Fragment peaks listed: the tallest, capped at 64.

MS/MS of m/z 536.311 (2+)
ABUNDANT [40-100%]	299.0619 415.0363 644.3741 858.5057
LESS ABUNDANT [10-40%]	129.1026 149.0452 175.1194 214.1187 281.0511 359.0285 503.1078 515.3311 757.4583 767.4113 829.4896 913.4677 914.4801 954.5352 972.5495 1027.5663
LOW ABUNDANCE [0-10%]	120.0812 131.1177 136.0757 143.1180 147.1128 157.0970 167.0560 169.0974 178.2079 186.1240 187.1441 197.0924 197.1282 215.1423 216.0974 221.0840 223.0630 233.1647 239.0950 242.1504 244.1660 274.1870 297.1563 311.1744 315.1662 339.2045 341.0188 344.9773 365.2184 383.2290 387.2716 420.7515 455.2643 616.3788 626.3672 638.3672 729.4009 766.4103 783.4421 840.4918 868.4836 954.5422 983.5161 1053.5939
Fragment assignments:
175.1194	y1
186.1240	a2
197.0924	b2-NH3
214.1187	b2
216.0974	internal NT
242.1504	internal QL
274.1870	y2
297.1563	b3-H2O
315.1662	b3
387.2716	y3
420.7515	y7-H2O++
515.3311	y4
626.3672	y5-H2O
644.3741	y5
757.4583	y6
840.4918	y7-H2O
858.5057	y7
954.5352	y8-H2O
972.5495	y8
First choice: VNTLEQLVR [0.99]
Modifications: none
Molecular formula: C46H82N14O15
Calculated monoisotopic mass: 1070.6084 Da
Share of listed intensity explained: 43%
Precursor neutral mass: 1070.607 Da

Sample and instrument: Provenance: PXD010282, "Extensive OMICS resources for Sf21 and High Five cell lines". Species listed for the study: Spodoptera frugiperda and Trichoplusia ni. The digestion used trypsin. Processing: isotope clusters collapsed and converted to charge 1; other peaks left as measured.